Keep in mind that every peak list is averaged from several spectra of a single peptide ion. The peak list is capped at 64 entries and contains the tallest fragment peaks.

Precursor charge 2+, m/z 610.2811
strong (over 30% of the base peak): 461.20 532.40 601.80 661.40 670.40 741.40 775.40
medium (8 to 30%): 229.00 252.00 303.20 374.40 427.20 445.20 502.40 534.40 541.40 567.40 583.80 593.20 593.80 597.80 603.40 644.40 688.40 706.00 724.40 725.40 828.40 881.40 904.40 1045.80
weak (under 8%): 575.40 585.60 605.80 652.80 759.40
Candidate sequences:
  ESVENEASAQR, very strong
Chemical formula: C47H78N16O22
Calculated monoisotopic mass: 1218.5477 Da
Organism: Danio rerio
Fragment annotation: 303.20 y_2 | 374.40 y_3 | 427.20 b_4-H2O | 445.20 b_4 | 461.20 y_4 | 502.40 y_9 2+ | 532.40 y_5 | 644.40 y_6-NH3 | 661.40 y_6 | 688.40 b_6 | 741.40 b_7-H2O | 759.40 b_7 | 775.40 y_7 | 828.40 b_8-H2O | 904.40 y_8

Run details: Origin (species): Danio rerio. Fragmentation technique: CID. Fragments were measured at unit resolution, so match them within 0.5 m/z.